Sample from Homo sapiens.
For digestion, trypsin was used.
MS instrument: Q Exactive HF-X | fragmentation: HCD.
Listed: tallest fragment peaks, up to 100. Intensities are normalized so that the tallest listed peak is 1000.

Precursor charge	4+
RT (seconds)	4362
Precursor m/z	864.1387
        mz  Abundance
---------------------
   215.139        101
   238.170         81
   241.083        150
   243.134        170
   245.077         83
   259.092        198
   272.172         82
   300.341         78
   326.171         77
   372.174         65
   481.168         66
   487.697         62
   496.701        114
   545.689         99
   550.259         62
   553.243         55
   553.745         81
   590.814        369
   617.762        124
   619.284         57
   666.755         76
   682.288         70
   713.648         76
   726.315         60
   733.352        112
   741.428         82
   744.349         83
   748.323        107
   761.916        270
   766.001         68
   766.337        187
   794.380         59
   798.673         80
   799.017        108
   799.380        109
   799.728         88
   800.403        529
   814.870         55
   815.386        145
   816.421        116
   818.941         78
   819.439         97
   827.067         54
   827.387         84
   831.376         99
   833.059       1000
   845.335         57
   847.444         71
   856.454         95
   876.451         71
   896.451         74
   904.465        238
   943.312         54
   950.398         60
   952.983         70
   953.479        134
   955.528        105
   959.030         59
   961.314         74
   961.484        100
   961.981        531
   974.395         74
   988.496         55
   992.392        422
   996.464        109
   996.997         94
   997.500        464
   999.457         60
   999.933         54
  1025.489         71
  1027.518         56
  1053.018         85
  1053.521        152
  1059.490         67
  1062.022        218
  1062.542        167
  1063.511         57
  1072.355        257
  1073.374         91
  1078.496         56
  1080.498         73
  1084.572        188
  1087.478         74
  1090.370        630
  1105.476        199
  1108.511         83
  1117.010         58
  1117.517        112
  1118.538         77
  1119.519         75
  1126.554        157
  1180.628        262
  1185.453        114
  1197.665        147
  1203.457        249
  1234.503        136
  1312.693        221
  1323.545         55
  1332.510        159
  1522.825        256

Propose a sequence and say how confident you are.
1) ER(+6.02)EES(+79.97)EDELEEANGNNPIDIEVDQNK(+4.03)ESK(+4.03) [95%]

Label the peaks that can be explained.
238.170,y_2
741.428,y_6
856.454,y_7
955.528,y_8
1084.572,y_9
1197.665,y_10
1312.693,y_11
1522.825,y_13
761.916,y_13^2
818.941,y_14^2
904.465,y_16^2
961.484,y_17^2
996.997,y_18^2
550.259,b_4
961.314,b_7
481.168,b_7^2
1090.370,b_8
545.689,b_8^2
1203.457,b_9
1332.510,b_10
666.755,b_10^2
1180.628,y_10-NH3
590.814,y_10-NH3^2
952.983,y_17-NH3^2
988.496,y_18-NH3^2
1053.018,y_19-NH3^2
1117.517,y_20-NH3^2
619.284,b_5-H3PO4
748.323,b_6-H3PO4
943.312,b_7-H2O
992.392,b_8-H3PO4
1072.355,b_8-H2O
496.701,b_8-H3PO4^2
1105.476,b_9-H3PO4
1185.453,b_9-H2O
553.243,b_9-H3PO4^2
1234.503,b_10-H3PO4
617.762,b_10-H3PO4^2
682.288,b_11-H3PO4^2
215.139,internal-EL-CO
241.083,internal-EE-H2O
243.134,internal-EL
245.077,internal-ED
259.092,internal-EE
326.171,internal-PID
819.439,y_14^2 iso1
953.479,y_17-NH3^2 iso1
1053.521,y_19-NH3^2 iso1

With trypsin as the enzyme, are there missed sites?
No, none.

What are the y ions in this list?
y2, y6, y7, y8, y9, y10, y11, y13, y14, y16, y17 and y18.

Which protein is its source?
REST corepressor 1 (RCOR1, Q9UKL0), residues 256 to 284.

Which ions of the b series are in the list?
b4, b7, b8, b9 and b10.